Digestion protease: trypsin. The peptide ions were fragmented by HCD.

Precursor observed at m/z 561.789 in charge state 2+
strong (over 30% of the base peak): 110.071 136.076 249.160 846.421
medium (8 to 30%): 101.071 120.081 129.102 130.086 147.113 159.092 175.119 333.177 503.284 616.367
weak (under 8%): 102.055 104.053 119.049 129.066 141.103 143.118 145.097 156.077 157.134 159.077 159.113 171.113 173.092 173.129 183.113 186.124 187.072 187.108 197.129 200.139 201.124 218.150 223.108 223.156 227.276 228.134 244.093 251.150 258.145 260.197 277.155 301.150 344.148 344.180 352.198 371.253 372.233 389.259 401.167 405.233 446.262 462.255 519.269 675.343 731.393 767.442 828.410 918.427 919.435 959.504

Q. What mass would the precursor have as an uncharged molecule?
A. 1121.563 Da, from (m/z − 1.00728) × 2.

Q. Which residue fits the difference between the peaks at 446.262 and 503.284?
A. The gap is 57.022, which matches glycine (G), residue mass 57.021.

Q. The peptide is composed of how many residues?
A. 10 amino acid residues.

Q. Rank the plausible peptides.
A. YIDDIGLGEK
Est. probability: 99%
Alternatives: n/a

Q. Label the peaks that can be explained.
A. Imm-E 102.055; y1-H2O 129.102; y1-NH3 130.086; Imm-Y 136.076; IG-CO internal 143.118; y1 147.113; GE-CO internal 159.077; IG internal 171.113; GE internal 187.072; GLG internal 228.134; a2 249.160; y2-H2O 258.145; b2 277.155; y3 333.177; IDD internal 344.148; DDIG internal 401.167; y4 446.262; y5 503.284; y6 616.367; y7 731.393; y8-H2O 828.410; y8 846.421; y9 959.504